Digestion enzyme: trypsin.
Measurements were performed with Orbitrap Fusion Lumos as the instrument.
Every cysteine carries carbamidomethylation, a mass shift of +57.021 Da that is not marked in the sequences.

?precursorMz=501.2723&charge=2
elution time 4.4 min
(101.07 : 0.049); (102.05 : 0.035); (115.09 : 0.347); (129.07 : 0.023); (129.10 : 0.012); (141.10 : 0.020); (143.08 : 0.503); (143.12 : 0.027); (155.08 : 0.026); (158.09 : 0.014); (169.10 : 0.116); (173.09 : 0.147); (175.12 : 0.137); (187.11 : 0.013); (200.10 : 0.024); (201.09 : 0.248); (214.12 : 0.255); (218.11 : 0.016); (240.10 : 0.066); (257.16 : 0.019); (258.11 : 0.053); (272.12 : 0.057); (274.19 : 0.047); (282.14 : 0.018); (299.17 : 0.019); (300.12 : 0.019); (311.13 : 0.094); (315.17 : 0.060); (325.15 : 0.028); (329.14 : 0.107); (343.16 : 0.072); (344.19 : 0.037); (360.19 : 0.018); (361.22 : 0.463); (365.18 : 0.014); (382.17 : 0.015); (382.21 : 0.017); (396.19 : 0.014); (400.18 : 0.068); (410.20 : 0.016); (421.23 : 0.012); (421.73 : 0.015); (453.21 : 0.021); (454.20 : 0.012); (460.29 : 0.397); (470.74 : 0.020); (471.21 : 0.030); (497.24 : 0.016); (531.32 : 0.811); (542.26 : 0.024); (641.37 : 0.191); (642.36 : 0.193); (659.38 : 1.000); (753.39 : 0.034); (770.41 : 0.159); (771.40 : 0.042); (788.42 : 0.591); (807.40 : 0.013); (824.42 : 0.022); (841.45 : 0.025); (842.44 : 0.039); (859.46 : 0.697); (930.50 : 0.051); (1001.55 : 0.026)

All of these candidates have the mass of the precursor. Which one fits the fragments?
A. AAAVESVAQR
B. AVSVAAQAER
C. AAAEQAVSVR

The peptide is AAAEQAVSVR (C). Matches among the b and y ions: 6 for A, 2 for B and 14 for C.

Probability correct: 0.99
Fragment ions: 659.38 is y6 | 531.32 is y5 | 859.46 is y8 | 788.42 is y7 | 143.08 is b2 | 361.22 is y3 | 460.29 is y4 | 115.09 is a2 | 214.12 is b3 | 201.09 is int. AE | 642.36 is y6-17 | 641.37 is y6-18 | 770.41 is y7-18 | 173.09 is int. AE-28 | 175.12 is y1 | 169.10 is int. VS-18 | 329.14 is int. AEQ | 311.13 is int. AEQ-18 | 343.16 is b4 | 400.18 is int. AAEQ | 240.10 is int. EQ-18 | 315.17 is a4 | 272.12 is int. AAE | 258.11 is int. EQ | 930.50 is y9 | 101.07 is immonium Q | 274.19 is y2 | 771.40 is y7-17 | 842.44 is y8-17 | 344.19 is y3-17 | 102.05 is immonium E | 471.21 is b5 | 325.15 is b4-18 | 841.45 is y8-18 | 542.26 is b6 | 200.10 is int. QA | 453.21 is b5-18 | 257.16 is y2-17 | 299.17 is int. QAV | 158.09 is y1-17 | 187.11 is int. VS | 454.20 is b5-17 | 421.23 is y8-18(2+)